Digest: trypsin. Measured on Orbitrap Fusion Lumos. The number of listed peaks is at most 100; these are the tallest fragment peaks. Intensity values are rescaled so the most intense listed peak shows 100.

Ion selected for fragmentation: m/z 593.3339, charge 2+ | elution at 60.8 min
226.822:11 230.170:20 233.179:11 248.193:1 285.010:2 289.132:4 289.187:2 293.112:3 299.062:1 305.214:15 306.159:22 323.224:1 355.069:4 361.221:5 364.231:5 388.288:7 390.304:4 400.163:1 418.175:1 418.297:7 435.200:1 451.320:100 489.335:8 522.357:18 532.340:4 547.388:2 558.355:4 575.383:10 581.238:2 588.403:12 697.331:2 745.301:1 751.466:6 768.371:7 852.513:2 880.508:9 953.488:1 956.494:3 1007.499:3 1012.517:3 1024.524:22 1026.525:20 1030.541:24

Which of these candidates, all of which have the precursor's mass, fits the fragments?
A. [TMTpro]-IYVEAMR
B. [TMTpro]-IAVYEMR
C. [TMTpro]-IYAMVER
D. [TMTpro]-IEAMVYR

B fits best.

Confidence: 99%
Fragment matches: y2-NH3 289.132, cleaved tag 305.214, y2 306.159, a1 390.304, y3-NH3 418.175, b1 418.297, y3 435.200, b2 489.335, y4-NH3 581.238, b3 588.403, y5 697.331, b4 751.466, y6 768.371, a5 852.513, b5 880.508